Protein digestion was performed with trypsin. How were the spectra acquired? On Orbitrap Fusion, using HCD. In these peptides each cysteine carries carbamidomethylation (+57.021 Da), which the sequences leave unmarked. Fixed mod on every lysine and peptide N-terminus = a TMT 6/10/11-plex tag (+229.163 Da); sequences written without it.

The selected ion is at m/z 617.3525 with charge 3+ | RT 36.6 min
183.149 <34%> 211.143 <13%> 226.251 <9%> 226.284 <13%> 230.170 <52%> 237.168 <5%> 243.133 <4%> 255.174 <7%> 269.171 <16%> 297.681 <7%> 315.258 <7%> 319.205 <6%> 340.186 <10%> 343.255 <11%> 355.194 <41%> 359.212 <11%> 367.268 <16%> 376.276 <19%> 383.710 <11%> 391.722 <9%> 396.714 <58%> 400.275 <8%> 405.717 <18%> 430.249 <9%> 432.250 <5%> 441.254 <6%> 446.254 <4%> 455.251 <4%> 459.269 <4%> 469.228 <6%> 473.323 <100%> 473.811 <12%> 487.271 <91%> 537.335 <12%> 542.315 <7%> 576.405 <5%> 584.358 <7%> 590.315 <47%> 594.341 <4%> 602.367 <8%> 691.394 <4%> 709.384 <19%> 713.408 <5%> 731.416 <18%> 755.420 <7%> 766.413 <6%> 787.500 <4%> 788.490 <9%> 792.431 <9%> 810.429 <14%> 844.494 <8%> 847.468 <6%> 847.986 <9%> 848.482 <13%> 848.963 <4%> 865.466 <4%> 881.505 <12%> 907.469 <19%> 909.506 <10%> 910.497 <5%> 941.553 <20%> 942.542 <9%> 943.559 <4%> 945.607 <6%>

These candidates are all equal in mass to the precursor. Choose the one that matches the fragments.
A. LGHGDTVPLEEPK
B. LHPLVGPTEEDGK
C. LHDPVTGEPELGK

Which one? A, LGHGDTVPLEEPK. b and y ions with a match: 18 for A, 4 for B and 3 for C.

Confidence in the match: 99%
Fragment annotation:
183.149 internal PL-CO
211.143 internal PL
230.170 tag ion
237.168 y2^2
243.133 internal LE
269.171 b3^2
297.681 b4^2
315.258 a1
340.186 internal PLE
343.255 b1
355.194 b5^2
376.276 y1
396.714 b6-H2O^2
400.275 b2
405.717 b6^2
446.254 b7-H2O^2
455.251 b7^2
469.228 internal PLEE
473.323 y2
537.335 b3
584.358 y3-H2O
602.367 y3
709.384 b5
713.408 y4-H2O
731.416 y4
792.431 b6-H2O
810.429 b6
844.494 y5
881.505 a7
909.506 b7
941.553 y6